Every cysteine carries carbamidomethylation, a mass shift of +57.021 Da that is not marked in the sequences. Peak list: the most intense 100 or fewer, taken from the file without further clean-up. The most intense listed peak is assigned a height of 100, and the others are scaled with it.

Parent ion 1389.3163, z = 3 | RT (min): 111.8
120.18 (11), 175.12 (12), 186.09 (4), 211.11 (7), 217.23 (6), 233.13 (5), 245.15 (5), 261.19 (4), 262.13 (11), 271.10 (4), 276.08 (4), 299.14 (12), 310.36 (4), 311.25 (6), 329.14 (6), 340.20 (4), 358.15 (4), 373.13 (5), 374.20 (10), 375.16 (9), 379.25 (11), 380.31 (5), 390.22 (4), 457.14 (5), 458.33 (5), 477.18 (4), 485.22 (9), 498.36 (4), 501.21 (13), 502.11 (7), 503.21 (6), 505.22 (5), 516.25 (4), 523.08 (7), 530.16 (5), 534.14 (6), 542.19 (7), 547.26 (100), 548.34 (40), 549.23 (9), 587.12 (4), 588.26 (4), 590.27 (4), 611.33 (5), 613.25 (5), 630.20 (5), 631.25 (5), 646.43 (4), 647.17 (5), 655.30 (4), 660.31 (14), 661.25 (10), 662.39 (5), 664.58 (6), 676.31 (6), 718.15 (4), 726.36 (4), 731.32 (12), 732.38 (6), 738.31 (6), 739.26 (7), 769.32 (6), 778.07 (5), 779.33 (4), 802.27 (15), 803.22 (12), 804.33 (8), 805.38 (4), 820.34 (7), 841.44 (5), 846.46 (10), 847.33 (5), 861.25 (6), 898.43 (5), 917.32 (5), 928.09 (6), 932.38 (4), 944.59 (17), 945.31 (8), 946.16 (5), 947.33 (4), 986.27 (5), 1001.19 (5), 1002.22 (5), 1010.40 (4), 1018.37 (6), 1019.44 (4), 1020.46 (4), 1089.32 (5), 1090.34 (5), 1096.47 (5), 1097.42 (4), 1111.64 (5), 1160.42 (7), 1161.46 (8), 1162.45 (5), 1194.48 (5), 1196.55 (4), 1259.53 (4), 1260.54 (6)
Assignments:
175.12,y1
379.25,y3
547.26,y5
660.31,y6
731.32,y7
846.46,y8
944.59,y16²⁺
271.10,b4
485.22,b6
613.25,b7
726.36,b8
186.09,a3
120.18,Imm-F
548.34,y5 M+1
732.38,y7 M+1
847.33,y8 M+1
Peptide call: GVGGVDQINYSDTDDLAFLGQLPFEEQM(ox)TYDALPAGFR - fairly confident
Modified residues: oxidation on M28 | Formula: C185H273N45O63S | Theoretical neutral mass: 4164.9263 Da | Mass error: +0.2 ppm | Intensity explained: 35% | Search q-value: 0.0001

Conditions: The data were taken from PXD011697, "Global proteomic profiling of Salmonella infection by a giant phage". Species of origin: Salmonella phage SPN3US. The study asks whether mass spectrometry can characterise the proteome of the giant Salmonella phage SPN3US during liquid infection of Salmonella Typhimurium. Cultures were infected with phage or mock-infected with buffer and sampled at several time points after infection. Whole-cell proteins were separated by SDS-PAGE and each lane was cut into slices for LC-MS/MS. Experimental condition: material: cells; medium: M9CA medium with glucose. enzyme=trypsin. Instrument = Orbitrap Fusion Lumos. Fragment m/z values are accurate only to about 0.5.